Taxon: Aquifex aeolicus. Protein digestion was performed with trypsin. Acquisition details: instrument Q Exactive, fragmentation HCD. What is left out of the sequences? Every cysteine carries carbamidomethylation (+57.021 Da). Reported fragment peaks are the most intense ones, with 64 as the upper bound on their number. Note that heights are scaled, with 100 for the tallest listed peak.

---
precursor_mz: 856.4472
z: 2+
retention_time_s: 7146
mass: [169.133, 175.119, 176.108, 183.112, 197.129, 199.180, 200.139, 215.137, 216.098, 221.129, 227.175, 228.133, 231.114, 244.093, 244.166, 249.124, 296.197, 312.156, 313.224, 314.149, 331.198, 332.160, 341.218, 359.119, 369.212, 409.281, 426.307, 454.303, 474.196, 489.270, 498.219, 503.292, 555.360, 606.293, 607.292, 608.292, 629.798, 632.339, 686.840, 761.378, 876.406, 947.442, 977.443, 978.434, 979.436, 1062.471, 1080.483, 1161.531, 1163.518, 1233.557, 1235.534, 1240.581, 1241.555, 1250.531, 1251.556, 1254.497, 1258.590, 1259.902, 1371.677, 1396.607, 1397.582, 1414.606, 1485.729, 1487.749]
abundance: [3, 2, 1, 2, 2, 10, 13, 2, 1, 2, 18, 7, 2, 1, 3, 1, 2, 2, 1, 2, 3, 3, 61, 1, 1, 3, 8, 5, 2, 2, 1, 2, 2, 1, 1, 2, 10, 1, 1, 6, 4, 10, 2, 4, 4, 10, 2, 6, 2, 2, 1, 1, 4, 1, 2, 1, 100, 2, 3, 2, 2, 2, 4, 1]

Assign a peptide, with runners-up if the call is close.
LLNIPVDADEETLNR (prob. 99%)

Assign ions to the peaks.
y1 at 175.119 | y4 at 503.292 | y5 at 632.339 | y6 at 761.378 | y7 at 876.406 | y8 at 947.442 | y9 at 1062.471 | y10 at 1161.531 | y11 at 1258.590 | y11^2 at 629.798 | y12 at 1371.677 | y13 at 1485.729 | b2 at 227.175 | b3 at 341.218 | b4 at 454.303 | y11-18 at 1240.581 | y11-17 at 1241.555 | a2 at 199.180 | a3 at 313.224 | a4 at 426.307 | int(PV-28) at 169.133 | int(PV) at 197.129 | int(LN-28) at 200.139 | int(TL) at 215.137 | int(LN) at 228.133 | int(PVD) at 312.156 | int(PVDAD) at 498.219

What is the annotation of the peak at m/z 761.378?
Identity of m/z 761.378: y6 - the last 6 residues (EETLNR), charge 1+.

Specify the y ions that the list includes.
y1, y4, y5, y6, y7, y8, y9, y10, y11, y12 and y13.

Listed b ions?
b2, b3 and b4.

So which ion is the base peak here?
Ion y11 is the peak at m/z 1258.590: the last 11 residues (PVDADEETLNR), charge 1+.